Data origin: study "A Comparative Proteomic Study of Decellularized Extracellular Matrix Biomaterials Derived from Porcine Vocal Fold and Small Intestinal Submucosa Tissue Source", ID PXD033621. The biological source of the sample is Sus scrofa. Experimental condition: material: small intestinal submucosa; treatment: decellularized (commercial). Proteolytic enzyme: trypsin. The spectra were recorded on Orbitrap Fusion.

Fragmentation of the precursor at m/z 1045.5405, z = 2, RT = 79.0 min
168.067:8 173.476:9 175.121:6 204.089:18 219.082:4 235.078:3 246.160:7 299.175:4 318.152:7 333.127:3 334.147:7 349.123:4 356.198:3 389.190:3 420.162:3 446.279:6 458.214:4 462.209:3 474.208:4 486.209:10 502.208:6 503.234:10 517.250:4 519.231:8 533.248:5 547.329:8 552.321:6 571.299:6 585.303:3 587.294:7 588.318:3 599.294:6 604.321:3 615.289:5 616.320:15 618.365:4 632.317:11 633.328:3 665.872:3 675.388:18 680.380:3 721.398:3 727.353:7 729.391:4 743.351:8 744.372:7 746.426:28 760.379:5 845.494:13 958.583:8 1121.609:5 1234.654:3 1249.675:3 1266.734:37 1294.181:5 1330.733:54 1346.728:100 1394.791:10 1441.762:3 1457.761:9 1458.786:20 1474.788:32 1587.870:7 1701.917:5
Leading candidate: VAM(ox)ANIQPQM(diox)LVAGATSIAR (very likely, 90%)
Monoisotopic mass: 2089.0660 Da
Mass error: +0.2 ppm
Bond coverage: 16 of 19
Measured neutral mass: 2089.066 Da
Order taken from the database: V1-M3, S17-I18
Peak annotations:
168.067 8 ?
173.476 9 ?
175.121 6 y1
204.089 18 ?
219.082 4 int. AM(ox)
235.078 3 ?
246.160 7 y2
299.175 4 int. ANI
318.152 7 b3
333.127 3 int. M(ox)AN
334.147 7 ?
349.123 4 ?
356.198 3 int. NIQ
389.190 3 b4
420.162 3 ?
446.279 6 y4
458.214 4 ?
462.209 3 ?
474.208 4 ?
486.209 10 b5-NH3
502.208 6 ?
503.234 10 b5
517.250 4 ?
519.231 8 ?
533.248 5 ?
547.329 8 y5
552.321 6 b6-CH4SO
571.299 6 ?
585.303 3 ?
587.294 7 ?
588.318 3 ?
599.294 6 b6-NH3
604.321 3 ?
615.289 5 ?
616.320 15 b6
618.365 4 y6
632.317 11 ?
633.328 3 ?
665.872 3 ?
675.388 18 y7
680.380 3 b7-CH4SO
721.398 3 ?
727.353 7 b7-NH3
729.391 4 ?
743.351 8 ?
744.372 7 ?
746.426 28 y8
760.379 5 ?
845.494 13 y9
958.583 8 y10
1121.609 5 y11
1234.654 3 ?
1249.675 3 y12
1266.734 37 ?
1294.181 5 ?
1330.733 54 ?
1346.728 100 y13
1394.791 10 ?
1441.762 3 ?
1457.761 9 y14-NH3
1458.786 20 ?
1474.788 32 y14
1587.870 7 y15
1701.917 5 y16